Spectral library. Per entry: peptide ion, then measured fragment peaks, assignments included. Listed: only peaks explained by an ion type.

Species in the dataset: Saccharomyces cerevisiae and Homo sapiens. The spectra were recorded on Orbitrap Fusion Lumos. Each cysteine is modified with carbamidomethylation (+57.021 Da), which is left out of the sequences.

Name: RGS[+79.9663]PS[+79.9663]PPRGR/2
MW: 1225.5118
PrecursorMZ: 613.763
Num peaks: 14
112.087 1 R-NH3 immonium
157.109 1 y1-H2O+
214.131 3 b2+
232.141 1 y2+
283.152 12 b3-H3PO4+
381.130 3 b3+
486.726 2 y9-H3PO4++
547.205 10 b5-H3PO4+
564.777 100 precursor-H3PO4++
582.350 11 y5+
604.760 1 precursor-H2O++
605.255 1 precursor-NH3++
748.424 9 y7-H3PO4+
846.400 2 y7+
ID confidence: very strong

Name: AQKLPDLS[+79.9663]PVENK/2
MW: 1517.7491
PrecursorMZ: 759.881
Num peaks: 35
129.103 49 y1-H2O+
147.113 6 y1+
183.077 11 b2-NH3+
200.104 30 b2+
242.187 3 internal KL
261.157 11 y2+
311.172 5 b3-NH3+
326.172 4 internal LPD
328.199 16 b3+
372.189 5 y3-H2O+
390.200 6 y3+
413.289 5 a4+
423.273 21 b4-H2O+
441.284 70 b4+
568.309 4 y5-H2O+
586.322 28 y5+
611.349 4 y11-H3PO4++
611.850 4 y11-H3PO4++ isotope
653.363 4 b6+
655.343 7 y6-H3PO4+
660.337 6 y11++
710.894 10 precursor-H3PO4++
753.320 4 y6+
768.426 16 y7-H3PO4+
866.405 6 y7+
883.454 4 y8-H3PO4+
980.507 100 y9-H3PO4+
1060.475 3 y9-H2O+
1061.459 4 y9-NH3+
1078.484 46 y9+
1093.592 20 y10-H3PO4+
1160.631 3 b11-H3PO4+
1191.568 9 y10+
1221.686 9 y11-H3PO4+
1319.663 3 y11+
ID confidence: very strong